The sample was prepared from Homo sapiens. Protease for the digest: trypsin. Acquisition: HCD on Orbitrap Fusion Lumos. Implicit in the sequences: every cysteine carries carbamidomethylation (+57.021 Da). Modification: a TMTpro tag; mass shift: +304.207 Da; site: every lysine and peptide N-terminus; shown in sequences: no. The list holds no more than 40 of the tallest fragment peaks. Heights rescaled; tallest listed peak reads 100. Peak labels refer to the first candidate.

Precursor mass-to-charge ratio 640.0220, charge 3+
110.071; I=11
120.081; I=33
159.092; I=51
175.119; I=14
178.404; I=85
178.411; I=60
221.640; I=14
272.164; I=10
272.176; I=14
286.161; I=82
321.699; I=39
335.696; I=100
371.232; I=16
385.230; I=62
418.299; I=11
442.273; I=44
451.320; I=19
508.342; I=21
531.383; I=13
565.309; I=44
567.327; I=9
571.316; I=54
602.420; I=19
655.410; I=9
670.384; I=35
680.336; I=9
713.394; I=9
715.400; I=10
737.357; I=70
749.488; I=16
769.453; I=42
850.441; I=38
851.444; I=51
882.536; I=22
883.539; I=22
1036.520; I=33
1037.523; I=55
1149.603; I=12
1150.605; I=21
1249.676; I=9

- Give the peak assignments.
  175.12 y1; 565.31 y4; 680.34 y5; 737.36 y6; 850.44 y7; 1036.52 y8; 1149.60 y9; 442.27 b1; 221.64 b1(2+); 571.32 b2; 286.16 b2(2+); 670.38 b3; 335.70 b3(2+); 769.45 b4; 385.23 b4(2+); 882.54 b5; 110.07 immonium H; 159.09 immonium W; 883.54 b5 M+1

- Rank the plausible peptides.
  * HEVVIWLGDLNYR, 99%